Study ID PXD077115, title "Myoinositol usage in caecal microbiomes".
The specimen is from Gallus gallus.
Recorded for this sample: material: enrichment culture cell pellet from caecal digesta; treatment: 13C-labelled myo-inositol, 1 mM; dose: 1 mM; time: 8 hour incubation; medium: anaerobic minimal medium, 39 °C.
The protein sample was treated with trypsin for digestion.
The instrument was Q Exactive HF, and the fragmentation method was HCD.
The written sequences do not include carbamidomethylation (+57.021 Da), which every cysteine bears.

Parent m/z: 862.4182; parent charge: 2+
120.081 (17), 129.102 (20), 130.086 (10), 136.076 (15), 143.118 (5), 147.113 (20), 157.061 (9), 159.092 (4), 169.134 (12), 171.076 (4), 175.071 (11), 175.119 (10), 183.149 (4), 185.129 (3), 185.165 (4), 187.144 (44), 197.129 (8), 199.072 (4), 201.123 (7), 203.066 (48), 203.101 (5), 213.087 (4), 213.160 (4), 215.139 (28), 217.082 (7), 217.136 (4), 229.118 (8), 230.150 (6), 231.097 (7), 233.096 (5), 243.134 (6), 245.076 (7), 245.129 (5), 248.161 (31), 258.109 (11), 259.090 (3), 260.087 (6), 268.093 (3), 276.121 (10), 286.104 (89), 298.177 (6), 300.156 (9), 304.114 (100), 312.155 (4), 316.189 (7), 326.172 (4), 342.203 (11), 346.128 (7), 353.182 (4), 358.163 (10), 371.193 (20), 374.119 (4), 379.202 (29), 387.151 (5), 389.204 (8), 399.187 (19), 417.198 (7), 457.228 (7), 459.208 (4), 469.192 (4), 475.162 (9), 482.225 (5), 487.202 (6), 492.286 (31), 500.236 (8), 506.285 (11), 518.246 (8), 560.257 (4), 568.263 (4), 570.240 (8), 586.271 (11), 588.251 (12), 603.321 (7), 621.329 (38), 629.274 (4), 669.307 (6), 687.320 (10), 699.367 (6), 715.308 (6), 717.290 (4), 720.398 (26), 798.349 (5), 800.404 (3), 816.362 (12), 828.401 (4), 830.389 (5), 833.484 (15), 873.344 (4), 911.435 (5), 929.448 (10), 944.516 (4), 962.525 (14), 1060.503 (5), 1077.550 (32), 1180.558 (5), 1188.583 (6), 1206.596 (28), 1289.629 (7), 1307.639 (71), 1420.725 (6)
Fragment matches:
y1: 147.113
y2: 248.161
y3: 379.202
y4: 492.286
y5: 621.329
y6: 720.398
y7: 833.484
y8: 962.525
y9: 1077.550
y10: 1206.596
y11: 1307.639
y12: 1420.725
b2: 203.066
b3: 304.114
b4: 417.198
b5: 518.246
y1-18: 129.102
y1-17: 130.086
y2-18: 230.150
y5-18: 603.321
y8-18: 944.516
y10-18: 1188.583
y11-18: 1289.629
b3-18: 286.104
b4-18: 399.187
b5-18: 500.236
b6-18: 629.274
b8-18: 873.344
a2: 175.071
a3: 276.121
a4: 389.204
internal LV-28: 185.165
internal TI-28: 187.144
internal TI-18: 197.129
internal DT-18: 199.072
internal VE-28: 201.123
internal TE-28: 203.101
internal TE-18: 213.087
internal LV: 213.160
internal TI: 215.139
internal DT: 217.082
internal VE: 229.118
internal TE: 231.097
internal MT: 233.096
internal EL: 243.134
internal ED: 245.076
internal TIT-18: 298.177
internal TIT: 316.189
internal ELV: 342.203
internal TED: 346.128
internal DEL: 358.163
internal EDE: 374.119
internal DELV: 457.228
internal ITED: 459.208
internal EDEL: 487.202
What it could be:
* SDTITEDELVELMTK [confident, 99%]
Calculated monoisotopic mass: 1722.8233 Da; Precursor mass error: -0.9 ppm; Share of listed intensity explained: 75%; Cleavages seen: 13 of 14; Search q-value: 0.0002; Precursor neutral mass: 1722.822 Da; Order not fixed by the main ion series: S1-D2